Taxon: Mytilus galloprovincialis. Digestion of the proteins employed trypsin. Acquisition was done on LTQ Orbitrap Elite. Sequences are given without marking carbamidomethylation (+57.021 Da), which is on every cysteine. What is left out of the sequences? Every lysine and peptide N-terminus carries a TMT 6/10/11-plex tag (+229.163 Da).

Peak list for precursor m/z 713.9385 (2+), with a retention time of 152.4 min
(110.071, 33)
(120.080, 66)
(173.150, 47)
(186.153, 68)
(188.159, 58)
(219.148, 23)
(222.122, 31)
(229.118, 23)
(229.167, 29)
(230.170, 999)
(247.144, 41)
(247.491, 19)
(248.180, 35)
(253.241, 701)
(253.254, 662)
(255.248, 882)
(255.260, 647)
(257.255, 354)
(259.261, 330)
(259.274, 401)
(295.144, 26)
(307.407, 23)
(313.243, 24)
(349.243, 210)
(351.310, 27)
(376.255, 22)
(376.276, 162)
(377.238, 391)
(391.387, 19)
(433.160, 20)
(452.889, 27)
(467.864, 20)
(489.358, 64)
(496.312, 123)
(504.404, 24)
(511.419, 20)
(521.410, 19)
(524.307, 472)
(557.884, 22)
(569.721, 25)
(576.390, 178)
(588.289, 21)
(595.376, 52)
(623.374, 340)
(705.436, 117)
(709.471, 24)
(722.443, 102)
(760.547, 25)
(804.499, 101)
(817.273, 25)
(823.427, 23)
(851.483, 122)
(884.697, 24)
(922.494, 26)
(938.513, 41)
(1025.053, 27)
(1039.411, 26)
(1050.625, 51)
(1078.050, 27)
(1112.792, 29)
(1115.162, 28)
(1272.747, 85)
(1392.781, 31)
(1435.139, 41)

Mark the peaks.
{"120.080": "immonium F", "230.170": "tag ion", "349.243": "a1", "376.276": "y1", "377.238": "b1", "489.358": "y2", "496.312": "a2", "524.307": "b2", "576.390": "y3", "595.376": "a3", "623.374": "b3", "705.436": "y4", "722.443": "b4", "804.499": "y5", "851.483": "b5", "938.513": "b6", "1050.625": "y7"}

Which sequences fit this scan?
FFVVESLK - 0.99

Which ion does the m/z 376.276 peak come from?
The peak at m/z 376.276 comes from y1, that is, the last residue (K), charge 1+.